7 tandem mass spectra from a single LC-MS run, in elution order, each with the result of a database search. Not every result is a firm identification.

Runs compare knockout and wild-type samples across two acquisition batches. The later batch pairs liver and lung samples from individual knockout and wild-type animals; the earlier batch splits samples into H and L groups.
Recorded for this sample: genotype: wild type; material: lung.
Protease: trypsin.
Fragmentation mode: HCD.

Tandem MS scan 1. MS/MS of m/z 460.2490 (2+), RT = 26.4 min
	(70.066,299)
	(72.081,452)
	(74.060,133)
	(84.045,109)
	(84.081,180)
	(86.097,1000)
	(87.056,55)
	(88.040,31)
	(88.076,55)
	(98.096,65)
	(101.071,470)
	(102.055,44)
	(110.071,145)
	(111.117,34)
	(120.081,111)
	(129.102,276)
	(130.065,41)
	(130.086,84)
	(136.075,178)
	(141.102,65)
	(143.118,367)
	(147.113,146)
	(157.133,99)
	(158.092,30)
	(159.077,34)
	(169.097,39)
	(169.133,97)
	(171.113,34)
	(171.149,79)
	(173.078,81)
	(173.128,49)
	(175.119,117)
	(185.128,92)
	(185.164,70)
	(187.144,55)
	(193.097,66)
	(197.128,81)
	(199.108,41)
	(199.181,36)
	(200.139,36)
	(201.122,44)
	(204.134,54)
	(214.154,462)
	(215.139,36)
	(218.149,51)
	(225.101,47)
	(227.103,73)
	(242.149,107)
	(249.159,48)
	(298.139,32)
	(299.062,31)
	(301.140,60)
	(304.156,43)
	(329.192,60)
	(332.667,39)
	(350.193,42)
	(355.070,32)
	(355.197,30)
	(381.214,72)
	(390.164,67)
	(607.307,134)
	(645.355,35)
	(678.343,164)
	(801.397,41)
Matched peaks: no assignments
Peptide candidates: unidentified

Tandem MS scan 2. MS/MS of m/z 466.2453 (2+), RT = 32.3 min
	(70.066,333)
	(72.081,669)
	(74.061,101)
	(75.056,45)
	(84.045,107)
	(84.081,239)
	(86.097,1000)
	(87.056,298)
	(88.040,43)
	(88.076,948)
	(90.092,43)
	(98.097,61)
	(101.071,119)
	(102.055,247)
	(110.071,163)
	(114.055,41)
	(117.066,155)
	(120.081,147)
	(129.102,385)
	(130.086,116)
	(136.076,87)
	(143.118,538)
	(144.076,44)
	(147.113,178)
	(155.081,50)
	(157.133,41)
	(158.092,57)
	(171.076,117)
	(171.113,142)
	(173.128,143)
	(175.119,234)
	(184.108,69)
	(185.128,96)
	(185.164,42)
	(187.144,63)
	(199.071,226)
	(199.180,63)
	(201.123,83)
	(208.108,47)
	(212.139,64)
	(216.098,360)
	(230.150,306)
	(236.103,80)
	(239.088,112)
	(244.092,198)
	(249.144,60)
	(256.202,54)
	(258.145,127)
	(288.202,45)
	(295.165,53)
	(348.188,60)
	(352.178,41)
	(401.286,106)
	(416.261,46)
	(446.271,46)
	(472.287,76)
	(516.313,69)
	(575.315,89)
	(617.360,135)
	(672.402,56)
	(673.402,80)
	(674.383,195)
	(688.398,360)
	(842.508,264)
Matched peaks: 74.061 is immonium T, 84.045 is immonium E-H2O, 86.097 is immonium L/I, 87.056 is a(1), 88.040 is immonium D, 102.055 is immonium E, 158.092 is y(1)-NH3, 175.119 is y(1), 216.098 is a(2), 244.092 is b(2), 288.202 is y(2), 401.286 is y(3), 516.313 is y(4), 617.360 is y(5), 688.398 is y(6)
Peptide candidates:
* [+57.0215]-GEATDLLR (prob. 65%)
* GE[+57.0215]ATDLLR (prob. 5%)
* none of these (prob. 30%)

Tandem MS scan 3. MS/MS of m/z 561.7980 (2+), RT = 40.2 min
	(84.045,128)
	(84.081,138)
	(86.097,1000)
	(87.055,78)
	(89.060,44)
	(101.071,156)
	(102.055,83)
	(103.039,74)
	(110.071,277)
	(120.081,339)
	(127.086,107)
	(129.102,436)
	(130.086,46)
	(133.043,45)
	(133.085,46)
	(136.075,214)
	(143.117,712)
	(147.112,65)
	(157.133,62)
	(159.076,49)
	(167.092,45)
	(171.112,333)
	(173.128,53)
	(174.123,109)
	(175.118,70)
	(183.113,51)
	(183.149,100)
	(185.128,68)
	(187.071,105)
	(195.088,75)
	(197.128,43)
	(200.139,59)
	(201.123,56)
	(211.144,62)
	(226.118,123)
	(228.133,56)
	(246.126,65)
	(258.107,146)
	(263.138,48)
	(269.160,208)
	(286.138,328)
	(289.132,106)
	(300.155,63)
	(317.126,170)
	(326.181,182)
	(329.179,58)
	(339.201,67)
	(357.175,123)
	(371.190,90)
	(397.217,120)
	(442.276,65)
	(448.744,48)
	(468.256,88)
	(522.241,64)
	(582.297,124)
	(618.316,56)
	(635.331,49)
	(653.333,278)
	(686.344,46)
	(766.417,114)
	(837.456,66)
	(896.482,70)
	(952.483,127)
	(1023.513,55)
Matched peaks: 86.097 is immonium L/I, 87.055 is immonium N, 110.071 is immonium H, 143.117 is a(2), 157.133 is internal AL-CO, 159.076 is internal AD-CO, 167.092 is internal GH-CO, 171.112 is b(2), 185.128 is internal AL, 187.071 is internal AD, 195.088 is internal GH, 258.107 is internal ADA, 269.160 is y(2), 286.138 is b(3), 300.155 is internal DAL, 326.181 is y(3), 329.179 is a(4), 357.175 is b(4), 371.190 is internal ADAL, 397.217 is y(4), 468.256 is y(5), 582.297 is y(6), 653.333 is y(7), 766.417 is y(8), 837.456 is y(9), 952.483 is y(10), 1023.513 is y(11)
Peptide candidates:
* VADALANAAGHL (prob. 99%)

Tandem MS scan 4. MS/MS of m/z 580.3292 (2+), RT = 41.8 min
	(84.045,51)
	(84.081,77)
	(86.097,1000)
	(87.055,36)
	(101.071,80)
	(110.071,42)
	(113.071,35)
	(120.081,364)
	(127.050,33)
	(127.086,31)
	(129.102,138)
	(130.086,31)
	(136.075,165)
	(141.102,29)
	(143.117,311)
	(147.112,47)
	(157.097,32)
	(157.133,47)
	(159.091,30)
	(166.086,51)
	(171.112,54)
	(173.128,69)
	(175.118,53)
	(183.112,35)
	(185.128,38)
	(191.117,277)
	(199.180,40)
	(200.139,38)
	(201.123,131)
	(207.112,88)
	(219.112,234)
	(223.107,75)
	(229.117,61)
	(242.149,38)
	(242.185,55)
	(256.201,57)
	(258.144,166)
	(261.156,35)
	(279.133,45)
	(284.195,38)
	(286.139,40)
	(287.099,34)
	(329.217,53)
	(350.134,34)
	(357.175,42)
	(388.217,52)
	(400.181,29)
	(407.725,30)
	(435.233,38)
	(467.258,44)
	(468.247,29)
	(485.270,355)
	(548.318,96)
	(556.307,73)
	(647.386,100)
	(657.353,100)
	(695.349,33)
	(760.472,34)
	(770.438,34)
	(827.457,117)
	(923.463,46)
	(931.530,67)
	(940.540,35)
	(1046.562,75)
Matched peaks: 86.097 is immonium L/I, 87.055 is immonium N, 136.075 is immonium Y, 201.123 is a(2), 229.117 is b(2), 258.144 is a(3), 279.133 is y(2), 286.139 is b(3), 287.099 is internal DGN, 400.181 is b(4), 435.233 is y(3), 548.318 is y(4), 647.386 is y(5), 760.472 is y(6), 931.530 is y(8), 1046.562 is y(9)
Peptide candidates:
* IDGNLVIRPY (prob. 95%)

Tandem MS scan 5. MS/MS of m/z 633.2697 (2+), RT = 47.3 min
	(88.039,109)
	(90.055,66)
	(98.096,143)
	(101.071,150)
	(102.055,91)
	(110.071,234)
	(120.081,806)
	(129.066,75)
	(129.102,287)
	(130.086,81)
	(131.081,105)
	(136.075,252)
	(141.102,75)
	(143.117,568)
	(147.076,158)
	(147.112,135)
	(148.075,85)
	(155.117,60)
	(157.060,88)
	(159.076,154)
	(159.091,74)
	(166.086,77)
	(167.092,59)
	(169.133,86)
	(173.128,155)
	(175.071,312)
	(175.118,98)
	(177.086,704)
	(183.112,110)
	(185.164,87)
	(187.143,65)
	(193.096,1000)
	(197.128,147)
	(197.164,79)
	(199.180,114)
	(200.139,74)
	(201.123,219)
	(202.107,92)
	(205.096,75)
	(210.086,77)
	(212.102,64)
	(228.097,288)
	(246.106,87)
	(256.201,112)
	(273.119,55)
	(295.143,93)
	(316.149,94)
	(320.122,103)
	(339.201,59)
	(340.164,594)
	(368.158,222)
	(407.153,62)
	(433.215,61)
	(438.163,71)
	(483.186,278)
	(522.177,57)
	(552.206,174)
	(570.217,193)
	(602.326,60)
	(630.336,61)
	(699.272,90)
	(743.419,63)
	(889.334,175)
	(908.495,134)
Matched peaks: 88.039 is immonium D, 90.055 is y(1), 120.081 is immonium F, 136.075 is immonium Y, 147.076 is internal SS-CO, 157.060 is internal SS-H2O, 159.076 is y(2)-H2O, 173.128 is internal LS-CO, 175.071 is internal SS, 177.086 is y(2), 183.112 is internal LS-H2O, 193.096 is a(1), 201.123 is internal LS, 205.096 is internal FG, 246.106 is y(3)-H2O, 316.149 is internal DLS, 320.122 is internal FGD, 340.164 is a(2), 368.158 is b(2), 407.153 is internal DSFG, 483.186 is b(3), 552.206 is b(4)-H2O, 570.217 is b(4), 699.272 is b(5)-H2O, 889.334 is b(7)
Peptide candidates:
* [+57.0215]-YFDSFGDLSSA (prob. 75%)
* none of these (prob. 25%)

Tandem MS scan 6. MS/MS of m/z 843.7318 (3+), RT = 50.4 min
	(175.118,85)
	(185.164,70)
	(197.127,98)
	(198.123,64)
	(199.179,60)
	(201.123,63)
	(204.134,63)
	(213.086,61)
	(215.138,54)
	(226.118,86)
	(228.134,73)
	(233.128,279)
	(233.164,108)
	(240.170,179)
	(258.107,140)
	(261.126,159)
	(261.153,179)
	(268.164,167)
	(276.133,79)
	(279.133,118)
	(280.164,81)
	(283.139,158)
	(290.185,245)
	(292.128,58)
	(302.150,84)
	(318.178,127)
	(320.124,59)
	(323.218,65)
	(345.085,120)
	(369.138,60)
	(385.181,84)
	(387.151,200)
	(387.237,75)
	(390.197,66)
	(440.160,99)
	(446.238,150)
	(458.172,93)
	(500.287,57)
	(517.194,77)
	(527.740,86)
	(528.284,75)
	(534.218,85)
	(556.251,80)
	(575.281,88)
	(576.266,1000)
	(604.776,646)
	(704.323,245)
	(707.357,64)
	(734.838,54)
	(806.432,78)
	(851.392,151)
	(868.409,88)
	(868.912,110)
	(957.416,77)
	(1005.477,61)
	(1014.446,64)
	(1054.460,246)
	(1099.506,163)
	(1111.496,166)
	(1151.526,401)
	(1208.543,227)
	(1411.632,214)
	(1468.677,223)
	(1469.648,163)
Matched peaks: no assignments
Peptide candidates: no peptide assigned

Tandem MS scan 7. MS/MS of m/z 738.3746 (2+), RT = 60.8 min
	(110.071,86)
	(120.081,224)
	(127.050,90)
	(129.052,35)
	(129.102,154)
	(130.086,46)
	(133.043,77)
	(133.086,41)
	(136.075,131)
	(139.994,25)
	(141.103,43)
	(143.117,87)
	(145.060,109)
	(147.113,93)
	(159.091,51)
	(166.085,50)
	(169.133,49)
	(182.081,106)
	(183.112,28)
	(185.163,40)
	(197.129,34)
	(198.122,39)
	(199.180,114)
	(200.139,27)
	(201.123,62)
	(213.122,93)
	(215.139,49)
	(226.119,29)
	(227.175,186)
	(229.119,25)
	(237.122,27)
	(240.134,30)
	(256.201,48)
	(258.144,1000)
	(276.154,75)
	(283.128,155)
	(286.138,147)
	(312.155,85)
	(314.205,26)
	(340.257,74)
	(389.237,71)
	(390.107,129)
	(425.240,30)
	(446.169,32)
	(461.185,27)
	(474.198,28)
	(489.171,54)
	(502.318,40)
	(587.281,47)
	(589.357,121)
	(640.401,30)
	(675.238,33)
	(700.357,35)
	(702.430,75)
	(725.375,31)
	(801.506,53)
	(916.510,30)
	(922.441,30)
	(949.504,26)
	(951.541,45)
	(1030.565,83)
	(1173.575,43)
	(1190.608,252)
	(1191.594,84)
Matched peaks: 129.102 is y(1)-H2O, 130.086 is y(1)-NH3, 133.043 is immonium C(cam), 145.060 is a(1), 147.113 is y(1), 183.112 is internal LS-H2O, 199.180 is internal LL-CO, 201.123 is internal LS, 227.175 is internal LL, 258.144 is a(2), 276.154 is y(2), 286.138 is b(2), 314.205 is internal LSL, 389.237 is y(3), 390.107 is internal C[+57.0215]ND, 446.169 is b(3), 489.171 is internal C[+57.0215]NDV, 502.318 is y(4), 589.357 is y(5), 675.238 is b(5), 702.430 is y(6), 801.506 is y(7), 1030.565 is y(9), 1173.575 is y(10)-NH3, 1190.608 is y(10)
Peptide candidates:
* [+57.0215]-DIC[+57.0215]NDVLSLLEK (prob. 70%)
* none of these (prob. 30%)